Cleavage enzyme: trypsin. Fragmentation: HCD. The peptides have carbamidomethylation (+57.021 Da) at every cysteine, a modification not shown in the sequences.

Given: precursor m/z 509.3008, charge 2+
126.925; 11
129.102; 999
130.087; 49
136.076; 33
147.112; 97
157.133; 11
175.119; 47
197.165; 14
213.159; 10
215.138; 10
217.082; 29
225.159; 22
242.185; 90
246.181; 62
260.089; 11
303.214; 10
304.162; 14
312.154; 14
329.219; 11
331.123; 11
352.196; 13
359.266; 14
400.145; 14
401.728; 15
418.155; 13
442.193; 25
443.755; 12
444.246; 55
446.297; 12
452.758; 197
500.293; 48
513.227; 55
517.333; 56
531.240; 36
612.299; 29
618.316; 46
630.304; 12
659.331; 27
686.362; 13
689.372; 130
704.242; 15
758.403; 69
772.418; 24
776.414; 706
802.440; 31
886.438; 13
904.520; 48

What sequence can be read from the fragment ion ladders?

Precursor: m/z 509.3008; charge: 2+; neutral mass: 1016.587 Da.

y ions: C-terminus first, starting mass water plus a proton (19.018):
y1 147.112: +128.094 = K
y2 246.181: +99.069 = V
y3 359.266: +113.085 = L/I
y4 446.297: +87.031 = S
y5 517.333: +71.036 = A
y ion 776.414: +259.081 = a gap, perhaps C(+57.02) + V, or M + Q
From the last y ion to the intact peptide (MH+): 241.18 = a gap, perhaps K + L/I

The b series is read from the N-terminus and starts from a proton (1.007):
b2 242.185: +241.178 = a gap, perhaps K + L/I
b3 329.219: +87.034 = S
b ion 659.331: +330.112 = an open gap
b ion 772.418: +113.087 = L/I
Delta mass, final b ion to full peptide (MH+ minus water): 227.17 = a gap, perhaps K + V

Across the two ladders, b 329.219 to the complement of y 517.333: 172.05 = a gap, perhaps D + G

That gives <gap 241.178>S<gap 172.05>ASLVK; these steps do not settle the rest. L is written for L/I.

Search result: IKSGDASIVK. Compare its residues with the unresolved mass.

The gap of 241.178 is IK, calculated 241.179.
The gap of 172.05 is GD, calculated 172.048.
Its calculated mass is 1016.587 Da, and the precursor gives 1016.587.

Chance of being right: 99%
Fragment matches: 129.102: y1-H2O, 776.414: y8, 452.758: y9++, 147.112: y1, 242.185: b2, 758.403: y8-H2O, 246.181: y2, 517.333: y5, 444.246: y9-NH3++, 130.087: y1-NH3, 500.293: p-H2O++, 659.331: b7, 772.418: b8, 225.159: b2-NH3, 359.266: y3, 446.297: y4, 443.755: y9-H2O++, 260.089: internal SGD, 331.123: internal SGDA, 329.219: b3, 213.159: internal IV